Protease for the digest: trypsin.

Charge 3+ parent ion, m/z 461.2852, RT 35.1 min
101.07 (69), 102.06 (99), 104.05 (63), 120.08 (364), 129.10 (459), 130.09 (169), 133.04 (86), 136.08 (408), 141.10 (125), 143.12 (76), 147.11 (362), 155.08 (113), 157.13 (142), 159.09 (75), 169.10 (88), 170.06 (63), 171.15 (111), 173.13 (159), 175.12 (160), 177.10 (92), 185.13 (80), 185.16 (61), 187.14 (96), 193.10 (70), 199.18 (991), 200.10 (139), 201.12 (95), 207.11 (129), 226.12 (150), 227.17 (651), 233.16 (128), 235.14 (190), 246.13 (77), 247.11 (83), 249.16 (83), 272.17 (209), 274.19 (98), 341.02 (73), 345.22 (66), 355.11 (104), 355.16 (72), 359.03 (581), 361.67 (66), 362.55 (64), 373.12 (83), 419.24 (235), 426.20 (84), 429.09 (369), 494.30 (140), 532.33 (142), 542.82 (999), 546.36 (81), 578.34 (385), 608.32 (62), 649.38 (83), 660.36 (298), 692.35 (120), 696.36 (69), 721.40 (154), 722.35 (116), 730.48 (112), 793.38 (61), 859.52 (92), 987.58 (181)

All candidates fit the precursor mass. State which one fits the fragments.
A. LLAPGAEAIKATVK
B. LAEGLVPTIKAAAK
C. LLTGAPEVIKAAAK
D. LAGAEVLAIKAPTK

A, sequence LLAPGAEAIKATVK.

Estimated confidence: 99%
Fragment matches: [(102.06, "immonium E"), (129.10, "y1-H2O"), (130.09, "y1-NH3"), (147.11, "y1"), (199.18, "a2"), (201.12, "y4-NH3 2+"), (226.12, "int. APG"), (227.17, "b2"), (355.16, "int. PGAE"), (426.20, "int. PGAEA"), (494.30, "y10 2+"), (542.82, "y11 2+"), (546.36, "y5"), (578.34, "y12 2+"), (730.48, "y7"), (859.52, "y8"), (987.58, "y10")]